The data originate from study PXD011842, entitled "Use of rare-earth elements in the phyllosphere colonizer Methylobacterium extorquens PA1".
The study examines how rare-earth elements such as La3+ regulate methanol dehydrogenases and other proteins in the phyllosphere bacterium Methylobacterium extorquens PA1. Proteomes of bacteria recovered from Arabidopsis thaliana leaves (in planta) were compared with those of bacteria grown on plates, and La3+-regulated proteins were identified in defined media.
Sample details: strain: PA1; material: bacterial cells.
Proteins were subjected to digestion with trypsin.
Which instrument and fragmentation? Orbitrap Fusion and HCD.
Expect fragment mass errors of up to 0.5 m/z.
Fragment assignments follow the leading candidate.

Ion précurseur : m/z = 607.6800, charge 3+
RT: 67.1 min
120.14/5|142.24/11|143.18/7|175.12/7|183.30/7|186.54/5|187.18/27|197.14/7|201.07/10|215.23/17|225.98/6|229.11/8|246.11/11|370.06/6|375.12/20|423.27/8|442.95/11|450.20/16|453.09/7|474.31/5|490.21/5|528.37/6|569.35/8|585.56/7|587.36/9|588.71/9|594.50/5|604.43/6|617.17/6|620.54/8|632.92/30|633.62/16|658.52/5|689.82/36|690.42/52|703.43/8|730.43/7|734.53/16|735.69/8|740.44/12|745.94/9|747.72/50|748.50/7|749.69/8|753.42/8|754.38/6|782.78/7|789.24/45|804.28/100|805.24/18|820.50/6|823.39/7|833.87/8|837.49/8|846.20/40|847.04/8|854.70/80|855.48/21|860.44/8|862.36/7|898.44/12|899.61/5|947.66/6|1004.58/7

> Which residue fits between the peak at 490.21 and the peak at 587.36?
Spacing 97.15 -> proline (P), residue mass 97.05.

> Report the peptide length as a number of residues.
Residues: 16.

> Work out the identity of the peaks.
- y1, 175.12
- y3, 375.12
- y4, 490.21
- y5, 587.36
- y8, 898.44
- y8++, 450.20
- y11++, 632.92
- y12++, 689.82
- y13++, 747.72
- y14++, 804.28
- y15++, 854.70
- b2, 215.23
- b4, 442.95
- y5-H2O, 569.35
- b2-H2O, 197.14
- a2, 187.18
- y8 M+1, 899.61

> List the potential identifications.
ITIDNPLRPLTPDVTR
Posterior probability: 99%
Other contenders: none found